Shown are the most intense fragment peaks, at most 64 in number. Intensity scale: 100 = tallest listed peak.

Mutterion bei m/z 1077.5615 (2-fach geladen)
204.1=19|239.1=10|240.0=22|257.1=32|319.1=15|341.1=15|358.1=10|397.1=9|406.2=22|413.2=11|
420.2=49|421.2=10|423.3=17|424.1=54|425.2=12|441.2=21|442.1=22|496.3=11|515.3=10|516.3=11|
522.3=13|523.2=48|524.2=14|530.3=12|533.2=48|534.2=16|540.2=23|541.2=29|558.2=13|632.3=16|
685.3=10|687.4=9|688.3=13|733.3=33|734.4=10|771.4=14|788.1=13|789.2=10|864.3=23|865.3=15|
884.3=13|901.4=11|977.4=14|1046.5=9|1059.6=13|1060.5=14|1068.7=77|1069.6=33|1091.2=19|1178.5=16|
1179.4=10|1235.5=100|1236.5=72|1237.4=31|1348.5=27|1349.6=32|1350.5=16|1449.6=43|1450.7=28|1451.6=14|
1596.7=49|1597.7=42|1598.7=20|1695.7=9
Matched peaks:
  204.1 y2
  239.1 b2-H2O
  240.0 b2-NH3
  257.1 b2
  319.1 y3
  341.1 b3-NH3
  358.1 b3
  420.2 y4
  421.2 y4 M+1
  441.2 b4-H2O
  442.1 b4-NH3
  515.3 y5-H2O
  516.3 y5-NH3
  530.3 a5
  533.2 y5
  534.2 y5 M+1
  540.2 b5-H2O
  541.2 b5-NH3
  558.2 b5
  632.3 y6
  687.4 b6-H2O
  688.3 b6-NH3
  733.3 y7
  734.4 y7 M+1
  864.3 y8
  865.3 y8 M+1
  901.4 b8-H2O
  977.4 y9
  1046.5 b10-NH3
  1068.7 p-H2O(2+)
  1178.5 y11
  1179.4 y11 M+1
  1235.5 y12
  1236.5 y12 M+1
  1348.5 y13
  1449.6 y14
  1450.7 y14 M+1
  1596.7 y15
  1597.7 y15 M+1
  1695.7 y16
Best hit: QQTTVFTIGSNIMTVITDGK (confident, 99%)
PTMs: none
Molecular formula: C93H156N24O32S
Intensity explained: 69%
Bond coverage: 16 of 19
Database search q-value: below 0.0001
Protein: Repeat protein (HMPREF0389_01703, E8RKA3)
Protein positions: 948-967
Species: Filifactor alocis
Order not shown by the fragments: S10-N11, G19-K20

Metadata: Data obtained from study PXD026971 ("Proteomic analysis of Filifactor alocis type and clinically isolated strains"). The analysed material came from Filifactor alocis. The study compares the whole proteomes of a Filifactor alocis reference strain and nine clinical oral isolates by label-free quantification, in triplicate cultures per strain. Strains carrying the RTX toxin gene ftxA are compared with strains lacking it. Sample details: material: cells; medium: fastidious anaerobe agar; time: 3 days; extract: tryptic digest (PreOmics iST). Digest: trypsin. Tandem mass spectra were obtained on Orbitrap Fusion by means of HCD fragmentation. Fragment masses are of low resolution, good to about 0.5 m/z.